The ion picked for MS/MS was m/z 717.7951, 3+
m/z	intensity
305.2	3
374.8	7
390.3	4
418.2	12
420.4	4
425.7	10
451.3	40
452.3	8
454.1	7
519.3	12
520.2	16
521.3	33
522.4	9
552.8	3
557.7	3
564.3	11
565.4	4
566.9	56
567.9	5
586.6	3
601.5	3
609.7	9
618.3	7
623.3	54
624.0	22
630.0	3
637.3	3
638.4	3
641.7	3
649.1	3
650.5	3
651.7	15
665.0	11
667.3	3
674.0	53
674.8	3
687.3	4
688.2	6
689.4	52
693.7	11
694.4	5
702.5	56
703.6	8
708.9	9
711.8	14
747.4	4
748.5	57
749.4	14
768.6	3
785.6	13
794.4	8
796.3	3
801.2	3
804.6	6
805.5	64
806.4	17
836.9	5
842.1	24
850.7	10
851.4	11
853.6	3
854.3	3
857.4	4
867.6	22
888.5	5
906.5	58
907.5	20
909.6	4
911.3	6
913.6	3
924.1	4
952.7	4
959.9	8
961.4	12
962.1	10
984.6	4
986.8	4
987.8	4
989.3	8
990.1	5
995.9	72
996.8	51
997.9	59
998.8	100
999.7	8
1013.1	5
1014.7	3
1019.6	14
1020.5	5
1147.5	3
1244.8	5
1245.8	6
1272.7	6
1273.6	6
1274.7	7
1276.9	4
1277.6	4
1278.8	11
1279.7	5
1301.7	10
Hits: {"[+304.2071]-LK[+304.2071]GPQITGPSLK[+304.2071]": "firm, 99%"}
Mods: a TMTpro tag on the N-terminus, a TMTpro tag on K2 and a TMTpro tag on K12 | Precursor mass error: +1.2 ppm | Explained intensity: 50% | Backbone bonds with an ion: 9 of 11 | Measured neutral mass: 2150.363 Da | Residues the ladder does not order: P4-Q5, P9-S10
Matched peaks: y1 = 451.3, y2 = 564.3, y4 = 748.5, y5 = 805.5, y6 = 906.5, y7 = 1019.6, y9 = 1244.8, y10 = 1301.7, y10^2 = 651.7, y11^2 = 867.6, b1 = 418.2, b2 = 850.7, b2^2 = 425.7, b5^2 = 566.9, b6 = 1245.8, b7^2 = 674.0, b8^2 = 702.5, b10^2 = 794.4, b11^2 = 851.4, y6-H2O = 888.5, b7-H2O^2 = 665.0, b10-H2O^2 = 785.6, b11-H2O^2 = 842.1, a1 = 390.3, b6^2 or y9^2 = 623.3, parent-H2O^3 = 711.8, y1 M+1 = 452.3, y2 M+1 = 565.4, y4 M+1 = 749.4, y5 M+1 = 806.4, y6 M+1 = 907.5, y7 M+1 = 1020.5

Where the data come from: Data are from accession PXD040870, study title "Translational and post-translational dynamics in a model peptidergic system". The sample under study is from Rattus norvegicus. Proteome and phosphoproteome of rat supraoptic nucleus (neuronal cell bodies) and neurointermediate lobe (axonal terminals) were compared between control rats and rats water-deprived for 48 hours. Samples were TMTpro 16-plex labelled, pooled and fractionated by high pH reversed-phase chromatography before LC-MS/MS. The digest was prepared with trypsin. Data were collected with CID fragmentation on Orbitrap Fusion Lumos. Fragment tolerance: 0.5 m/z.